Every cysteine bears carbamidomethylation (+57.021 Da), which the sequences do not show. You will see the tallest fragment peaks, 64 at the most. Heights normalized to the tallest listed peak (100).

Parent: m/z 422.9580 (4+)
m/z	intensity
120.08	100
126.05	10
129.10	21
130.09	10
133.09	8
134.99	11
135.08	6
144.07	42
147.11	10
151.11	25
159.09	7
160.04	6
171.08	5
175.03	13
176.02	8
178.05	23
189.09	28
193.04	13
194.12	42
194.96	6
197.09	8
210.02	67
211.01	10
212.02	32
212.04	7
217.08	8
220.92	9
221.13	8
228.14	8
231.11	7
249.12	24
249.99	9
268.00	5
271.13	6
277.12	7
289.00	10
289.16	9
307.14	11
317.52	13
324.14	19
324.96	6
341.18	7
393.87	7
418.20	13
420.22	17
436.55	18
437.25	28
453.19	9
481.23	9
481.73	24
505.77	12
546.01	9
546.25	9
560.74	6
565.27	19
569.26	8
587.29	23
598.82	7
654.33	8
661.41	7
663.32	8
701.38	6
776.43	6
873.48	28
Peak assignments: 120.08 is imm. F, 129.10 is y1-H2O, 130.09 is y1-NH3, 147.11 is y1, 159.09 is imm. W, 189.09 is a2, 217.08 is b2, 307.14 is y2, 341.18 is int(PDK), 420.22 is y3, 437.25 is y7++, 453.19 is int(EWH), 505.77 is y8++, 598.82 is y9++, 654.33 is y10-H2O++, 661.41 is y5, 776.43 is y6, 873.48 is y7
Suggested sequence: DTFEWHPDKLLCK
How sure: very high, 99%
Could also be: none
Elemental formula: C77H113N19O22S
Precursor mass error: +0.0 ppm
Intensity explained: 33%
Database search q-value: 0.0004
Neutral mass: 1687.803 Da

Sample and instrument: Species in the dataset: Homo sapiens and Mus musculus. The protease here was trypsin. Acquisition was done on Q Exactive.